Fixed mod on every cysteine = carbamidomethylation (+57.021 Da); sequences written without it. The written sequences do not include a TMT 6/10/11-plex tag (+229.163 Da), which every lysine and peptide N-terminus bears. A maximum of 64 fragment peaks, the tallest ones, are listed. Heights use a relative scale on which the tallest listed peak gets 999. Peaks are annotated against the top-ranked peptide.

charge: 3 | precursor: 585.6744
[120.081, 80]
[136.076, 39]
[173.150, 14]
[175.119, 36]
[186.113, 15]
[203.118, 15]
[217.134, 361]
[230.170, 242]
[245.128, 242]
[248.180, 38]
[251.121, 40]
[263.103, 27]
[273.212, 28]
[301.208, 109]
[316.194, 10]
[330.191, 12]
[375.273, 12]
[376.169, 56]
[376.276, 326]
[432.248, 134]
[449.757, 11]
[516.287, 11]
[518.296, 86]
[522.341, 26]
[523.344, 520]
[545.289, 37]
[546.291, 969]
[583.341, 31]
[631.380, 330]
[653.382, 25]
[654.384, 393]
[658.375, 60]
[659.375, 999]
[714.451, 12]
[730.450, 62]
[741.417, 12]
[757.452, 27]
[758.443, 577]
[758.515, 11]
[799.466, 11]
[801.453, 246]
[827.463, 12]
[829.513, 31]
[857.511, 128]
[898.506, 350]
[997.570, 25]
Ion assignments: 376.276 y1 +K | 523.344 y2 +F | 654.384 y3 +M | 801.453 y4 +F | 898.506 y5 +P | 449.757 y5^2 | 997.570 y6 +V | 301.208 b1 +A | 432.248 b2 +M | 546.291 b3 +N | 659.375 b4 +I | 758.443 b5 +V | 857.511 b6 +V | 741.417 b5-NH3 | 273.212 a1 | 518.296 a3 | 631.380 a4 | 730.450 a5 | 829.513 a6 | 217.134 internal PF-CO | 245.128 internal PF | 376.169 internal PFM | 120.081 imm(F) | 230.170 cleaved tag
Assignment: AMNIVVPFMFK, confident, 99%
Formula: C78[13C]8H137N15[15N]2O17S2
Theoretical neutral mass: 1754.0029 Da
Mass error: -0.9 ppm
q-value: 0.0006
Measured neutral mass: 1754.001 Da
Stretches of unproven order: none

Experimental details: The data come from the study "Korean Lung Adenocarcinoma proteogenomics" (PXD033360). The sample was obtained from Homo sapiens. Experimental condition: material: lung tissue; clinical group: never-smoker lung adenocarcinoma without EGFR or ALK alteration; extract: tryptic peptides, high-pH reversed-phase fraction, global proteome; fraction: 10. Digestion of the proteins employed trypsin. The peptide ions were fragmented by HCD; the mass spectrometer was Q Exactive.